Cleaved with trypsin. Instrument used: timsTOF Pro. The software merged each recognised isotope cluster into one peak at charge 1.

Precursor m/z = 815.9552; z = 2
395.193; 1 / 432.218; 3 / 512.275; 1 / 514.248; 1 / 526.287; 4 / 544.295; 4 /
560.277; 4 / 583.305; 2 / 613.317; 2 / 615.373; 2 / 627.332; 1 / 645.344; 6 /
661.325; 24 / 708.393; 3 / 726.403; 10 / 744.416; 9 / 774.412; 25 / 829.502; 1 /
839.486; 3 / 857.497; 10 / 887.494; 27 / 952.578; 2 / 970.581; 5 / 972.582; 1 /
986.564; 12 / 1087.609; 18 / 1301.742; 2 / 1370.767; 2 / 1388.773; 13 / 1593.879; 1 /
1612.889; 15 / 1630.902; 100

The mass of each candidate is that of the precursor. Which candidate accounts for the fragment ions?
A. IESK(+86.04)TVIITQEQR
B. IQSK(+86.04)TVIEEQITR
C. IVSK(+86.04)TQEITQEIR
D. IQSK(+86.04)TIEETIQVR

The answer is A. Matched b and y ions by option: 14 for A, 0 for B, 1 for C and 0 for D.

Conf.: 90%
Annotation: 432.218 (y3), 526.287 (b4-H2O), 544.295 (b4), 560.277 (y4), 627.332 (b5-H2O), 645.344 (b5), 661.325 (y5), 726.403 (b6-H2O), 744.416 (b6), 774.412 (y6), 829.502 (a7), 839.486 (b7-H2O), 857.497 (b7), 887.494 (y7), 952.578 (b8-H2O), 970.581 (b8), 986.564 (y8), 1087.609 (y9), 1301.742 (y10), 1370.767 (y11-H2O), 1388.773 (y11), 1630.902 (p)